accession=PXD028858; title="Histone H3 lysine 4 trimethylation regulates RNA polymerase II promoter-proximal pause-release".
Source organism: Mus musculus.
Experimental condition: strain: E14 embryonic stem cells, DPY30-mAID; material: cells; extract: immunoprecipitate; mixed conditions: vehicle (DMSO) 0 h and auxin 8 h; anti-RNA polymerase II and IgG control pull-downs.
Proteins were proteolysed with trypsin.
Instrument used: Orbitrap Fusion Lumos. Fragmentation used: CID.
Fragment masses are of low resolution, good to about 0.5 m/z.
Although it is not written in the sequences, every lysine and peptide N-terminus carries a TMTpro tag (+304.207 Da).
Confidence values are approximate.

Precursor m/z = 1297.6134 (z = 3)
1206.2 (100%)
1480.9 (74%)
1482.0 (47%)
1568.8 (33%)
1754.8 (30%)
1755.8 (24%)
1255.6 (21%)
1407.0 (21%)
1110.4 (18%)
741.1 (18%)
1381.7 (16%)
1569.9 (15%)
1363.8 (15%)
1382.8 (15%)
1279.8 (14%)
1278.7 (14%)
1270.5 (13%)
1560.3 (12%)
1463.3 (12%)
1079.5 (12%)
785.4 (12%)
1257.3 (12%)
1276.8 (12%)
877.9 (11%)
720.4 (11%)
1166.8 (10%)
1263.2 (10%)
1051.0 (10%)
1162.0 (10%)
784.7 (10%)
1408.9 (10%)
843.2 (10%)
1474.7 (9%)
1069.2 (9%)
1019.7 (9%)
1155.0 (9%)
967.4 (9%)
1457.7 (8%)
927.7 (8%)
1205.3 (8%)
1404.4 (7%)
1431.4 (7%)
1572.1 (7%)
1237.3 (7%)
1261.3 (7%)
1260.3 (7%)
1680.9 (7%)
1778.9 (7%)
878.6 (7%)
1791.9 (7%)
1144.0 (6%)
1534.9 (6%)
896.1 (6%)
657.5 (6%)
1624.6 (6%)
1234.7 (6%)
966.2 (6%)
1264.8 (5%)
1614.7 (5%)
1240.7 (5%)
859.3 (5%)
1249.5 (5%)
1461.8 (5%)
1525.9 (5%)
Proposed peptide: SPASTFALSSQVPDVM[Oxidation]VVGEPTLM[Oxidation]GGEFGDEDER
Certainty: fairly confident
Formula: C160[13C]7H261N39[15N]2O61S2 | Cleavages seen: 14 of 33 | From protein: LIM domain-binding protein 1 (Ldb1, P70662) | Residues: 323-356 | Taxon: Mus musculus | Stretches of unproven order: S1-T5, F6-A7, S10-Q11, P13-V15, M16-V17, G19-E20, P21-T22, G25-F28, G29-R34
Ion assignments: y22++ = 1206.2 | b12 = 1480.9 | b12 isotope = 1482.0 | y14 = 1568.8 | y16 = 1754.8 | y16 isotope = 1755.8 | y23++ = 1255.6 | y26++ = 1407.0 | y10 = 1110.4 | b12++ = 741.1 | b11 = 1381.7 | y14 isotope = 1569.9 | b11 isotope = 1382.8 | y27++ = 1463.3 | b8 = 1079.5 | y11 = 1257.3 | y16++ = 877.9 | y6 = 720.4 | b9 = 1166.8 | b20++ = 1162.0 | b18++ = 1069.2 | b17++ = 1019.7 | y17++ = 927.7 | y29++ = 1572.1 | b22++ = 1261.3 | b15 = 1791.9